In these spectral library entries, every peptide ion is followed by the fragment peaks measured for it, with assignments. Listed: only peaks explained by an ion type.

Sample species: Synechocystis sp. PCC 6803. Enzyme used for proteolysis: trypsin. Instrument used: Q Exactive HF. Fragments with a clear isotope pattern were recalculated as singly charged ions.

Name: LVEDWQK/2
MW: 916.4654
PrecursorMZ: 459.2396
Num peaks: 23
101.071 2 imm. Q
129.102 10 y1-H2O
130.086 5 y1-NH3
147.113 5 y1
159.092 15 imm. W
185.165 100 a2
201.124 2 internal-VE-CO
213.160 19 b2
229.118 1 internal-VE
257.160 6 y2-H2O
258.144 8 y2-NH3
275.171 9 y2
302.113 2 internal-DW
315.145 12 internal-WQ
344.145 4 internal-VED
413.145 5 internal-EDW-H2O
430.172 3 internal-DWQ
431.156 3 internal-EDW
461.250 19 y3
576.277 13 y4
687.308 12 y5-H2O
705.320 60 y5
804.388 25 y6
Certainty: almost certain

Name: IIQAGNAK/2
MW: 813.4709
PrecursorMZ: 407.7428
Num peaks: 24
101.071 11 imm. Q
129.102 11 y1-H2O
130.086 4 y1-NH3
147.113 8 y1
172.071 3 internal-GN
199.180 100 a2
200.103 3 internal-QA
200.139 2 y2-H2O
218.150 10 y2
227.175 16 b2
242.150 5 internal-IQ
243.108 4 internal-AGN
314.145 4 internal-AGNA
315.166 2 y3-NH3
332.192 4 y3
355.233 2 b3
371.167 2 internal-QAGN
372.187 4 y4-NH3
389.214 19 y4
443.225 2 y5-NH3
460.251 32 y5
571.282 52 y6-NH3
588.309 54 y6
701.393 23 y7
Certainty: almost certain

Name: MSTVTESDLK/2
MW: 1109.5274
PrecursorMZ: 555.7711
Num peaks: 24
104.053 100 imm. M
129.102 57 y1-H2O
130.086 22 y1-NH3
147.113 33 y1
173.128 27 internal-TV-CO
183.113 6 internal-TV-H2O
189.087 4 internal-ST
191.085 35 a2
201.123 13 internal-TV
219.080 24 b2
231.097 4 internal-TE
260.196 43 y2
302.117 45 b3-H2O
320.126 4 b3
431.210 3 internal-TVTE
433.156 16 internal-TESD
437.728 6 y8-H2O^2
462.256 15 y4
591.297 16 y5
692.345 99 y6
791.414 30 y7
892.461 62 y8
961.482 4 y9-H2O
979.493 62 y9
Certainty: almost certain